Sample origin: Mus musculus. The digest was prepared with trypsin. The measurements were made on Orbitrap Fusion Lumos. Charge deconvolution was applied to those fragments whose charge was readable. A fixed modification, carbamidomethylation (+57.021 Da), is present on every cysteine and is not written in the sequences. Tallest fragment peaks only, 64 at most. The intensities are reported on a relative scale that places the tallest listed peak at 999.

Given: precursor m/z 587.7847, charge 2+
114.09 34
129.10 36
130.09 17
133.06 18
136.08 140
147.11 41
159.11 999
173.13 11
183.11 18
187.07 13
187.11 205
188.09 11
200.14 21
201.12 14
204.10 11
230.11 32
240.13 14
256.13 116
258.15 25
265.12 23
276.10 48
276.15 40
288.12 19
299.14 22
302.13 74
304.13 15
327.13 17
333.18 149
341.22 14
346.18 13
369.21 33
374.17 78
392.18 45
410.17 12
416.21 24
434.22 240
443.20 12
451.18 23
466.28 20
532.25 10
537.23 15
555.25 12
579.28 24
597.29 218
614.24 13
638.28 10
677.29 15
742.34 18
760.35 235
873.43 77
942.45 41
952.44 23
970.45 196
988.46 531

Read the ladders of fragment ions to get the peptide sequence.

The precursor sits at m/z 587.7847 with charge 2+, so the neutral mass is 1173.555 Da.

y series, reading in from the C-terminus, initial value water plus a proton (19.018):
y1 147.11: +128.09 = K
y2 276.15: +129.04 = E
y3 333.18: +57.03 = G
y4 434.22: +101.04 = T
y5 597.29: +163.07 = Y
y6 760.35: +163.06 = Y
y7 873.43: +113.08 = L/I
y8 988.46: +115.03 = a mass that would fit D
The gap from the last y ion to the whole peptide (MH+) is 186.10, which corresponds to possibly S + V

b series from the N-terminal end, starting value H+ (1.007):
b2 187.11: +186.10 = possibly S + V
b3 302.13: +115.02 = a mass that would fit D

Together the steps give [186.10][115.02]LYYTGEK, with each open stretch written as its mass. Any L could be I.

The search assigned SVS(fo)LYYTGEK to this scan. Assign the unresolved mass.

186.10 Da is SV, whose residues add up to 186.100.
115.02 Da is S(fo), whose residues add up to 115.027.
Whole peptide: calculated 1173.555 Da, measured 1173.555.

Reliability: probable, 90%
Fragment matches:
y1 147.11
y2 276.15
y3 333.18
y4 434.22
y5 597.29
y6 760.35
y7 873.43
y8 988.46
b2 187.11
b3 302.13
y1-H2O 129.10
y1-NH3 130.09
y2-H2O 258.15
y4-H2O 416.21
y6-H2O 742.34
y8-H2O 970.45
a2 159.11
p-NH3(2+) 579.28
internal-GE 187.07
internal-YT 265.12
internal-TGE 288.12
internal-YY-CO 299.14
internal-YY 327.13
internal-S(fo)LY-H2O 374.17
internal-S(fo)LY 392.18
internal-YTGE 451.18
internal-S(fo)LYY 555.25
immonium Y 136.08